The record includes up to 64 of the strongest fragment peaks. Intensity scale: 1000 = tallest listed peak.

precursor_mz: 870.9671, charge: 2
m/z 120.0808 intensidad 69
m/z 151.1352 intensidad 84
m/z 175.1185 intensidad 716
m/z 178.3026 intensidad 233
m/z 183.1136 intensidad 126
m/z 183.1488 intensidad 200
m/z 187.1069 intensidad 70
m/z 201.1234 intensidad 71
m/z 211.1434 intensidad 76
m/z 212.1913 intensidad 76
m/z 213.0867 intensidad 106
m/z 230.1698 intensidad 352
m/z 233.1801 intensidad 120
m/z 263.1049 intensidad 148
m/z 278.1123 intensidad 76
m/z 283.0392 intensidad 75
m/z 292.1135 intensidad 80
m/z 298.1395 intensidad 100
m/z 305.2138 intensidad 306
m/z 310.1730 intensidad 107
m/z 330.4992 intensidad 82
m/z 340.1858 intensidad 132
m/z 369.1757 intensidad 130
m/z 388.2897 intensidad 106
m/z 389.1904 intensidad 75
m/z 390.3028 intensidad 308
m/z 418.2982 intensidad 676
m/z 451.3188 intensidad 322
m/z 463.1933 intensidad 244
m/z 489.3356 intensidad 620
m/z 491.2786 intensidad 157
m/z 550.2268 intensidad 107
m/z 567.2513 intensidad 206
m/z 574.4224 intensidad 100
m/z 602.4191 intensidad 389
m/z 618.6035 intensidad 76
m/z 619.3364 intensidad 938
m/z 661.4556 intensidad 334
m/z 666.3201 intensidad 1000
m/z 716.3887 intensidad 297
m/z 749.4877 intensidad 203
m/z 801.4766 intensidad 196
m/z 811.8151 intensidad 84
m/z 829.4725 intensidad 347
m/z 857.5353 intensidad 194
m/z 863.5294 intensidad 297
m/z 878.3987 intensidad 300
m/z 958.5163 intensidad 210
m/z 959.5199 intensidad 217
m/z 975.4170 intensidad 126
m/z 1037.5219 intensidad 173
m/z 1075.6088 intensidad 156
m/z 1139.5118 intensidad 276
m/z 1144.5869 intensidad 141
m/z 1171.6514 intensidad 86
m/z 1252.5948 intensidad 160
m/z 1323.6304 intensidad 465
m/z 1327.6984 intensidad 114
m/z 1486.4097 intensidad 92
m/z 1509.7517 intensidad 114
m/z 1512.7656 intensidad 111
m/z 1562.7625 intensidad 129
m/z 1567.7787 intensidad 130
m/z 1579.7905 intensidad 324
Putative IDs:
* (tmtpro)-LALFNPDVSW(kyn)DR (85%)
* other (15%)
Mods: a TMTpro tag on the N-terminus and oxidation to kynurenine on W10 | Elemental formula: C73[13C]7H122N18[15N]2O23 | Matched intensity: 49% | Bond coverage: 8 of 11 | From protein: Cytochrome c oxidase subunit NDUFA4 (Ndufa4, Q62425) | Location: 36-47 | Species: Mus musculus | Order not shown by the fragments: P6-D7, S9-D11
Annotated peaks: 120.0808 immonium F; 175.1185 y1; 187.1069 int(VS); 213.0867 int(PD); 278.1123 int(SW(kyn)); 305.2138 intact tag; 390.3028 a1; 418.2982 b1; 463.1933 y3-17; 489.3356 b2; 550.2268 y4-17; 567.2513 y4; 574.4224 a3; 602.4191 b3; 666.3201 y5; 749.4877 b4; 863.5294 b5; 878.3987 y7; 975.4170 y8-17; 1075.6088 b7; 1139.5118 y9; 1252.5948 y10; 1323.6304 y11

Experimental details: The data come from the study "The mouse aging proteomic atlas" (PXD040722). The specimen is from Mus musculus. Sample conditions: strain: C57BL/6J; genotype: wild type; mixed in run: ages 6, 15, 24 and 30 months. Proteolysis was carried out with trypsin. Spectra from Orbitrap Fusion Lumos.